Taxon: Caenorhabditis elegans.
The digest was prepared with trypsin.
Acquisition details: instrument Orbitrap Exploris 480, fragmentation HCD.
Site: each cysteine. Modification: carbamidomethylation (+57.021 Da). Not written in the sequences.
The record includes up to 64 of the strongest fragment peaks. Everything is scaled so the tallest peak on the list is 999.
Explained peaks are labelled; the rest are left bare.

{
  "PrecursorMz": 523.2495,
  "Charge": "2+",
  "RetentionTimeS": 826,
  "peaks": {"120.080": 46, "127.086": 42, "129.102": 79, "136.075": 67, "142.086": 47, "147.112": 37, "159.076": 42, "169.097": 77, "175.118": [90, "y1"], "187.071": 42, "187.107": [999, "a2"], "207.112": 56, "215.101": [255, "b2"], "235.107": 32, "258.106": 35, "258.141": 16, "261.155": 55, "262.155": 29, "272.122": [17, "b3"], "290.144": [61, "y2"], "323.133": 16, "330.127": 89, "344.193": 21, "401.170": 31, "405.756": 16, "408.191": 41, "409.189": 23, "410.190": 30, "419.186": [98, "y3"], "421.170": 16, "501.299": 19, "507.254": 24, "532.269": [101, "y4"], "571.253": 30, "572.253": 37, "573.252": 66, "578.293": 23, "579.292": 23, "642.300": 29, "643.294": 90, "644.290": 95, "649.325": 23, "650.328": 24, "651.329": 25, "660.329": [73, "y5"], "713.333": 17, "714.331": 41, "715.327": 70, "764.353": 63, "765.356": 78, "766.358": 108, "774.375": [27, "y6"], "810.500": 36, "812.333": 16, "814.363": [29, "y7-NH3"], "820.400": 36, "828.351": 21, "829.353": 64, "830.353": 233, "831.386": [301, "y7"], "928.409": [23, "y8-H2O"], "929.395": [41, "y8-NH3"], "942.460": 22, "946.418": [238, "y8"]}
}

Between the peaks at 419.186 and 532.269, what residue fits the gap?
The gap equals 113.083 and corresponds to leucine or isoleucine (L/I), which has a residue mass of 113.084.

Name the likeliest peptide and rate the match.
VDGNQLEDR
Probability correct: 99%

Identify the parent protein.
Exocyst complex component 3 (sec-6, Q19262), residues 269 to 277.

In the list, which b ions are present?
b2 and b3.

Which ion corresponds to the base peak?
The peak at m/z 187.107 comes from a2, that is, the first 2 residues (VD), charge 1+, minus CO.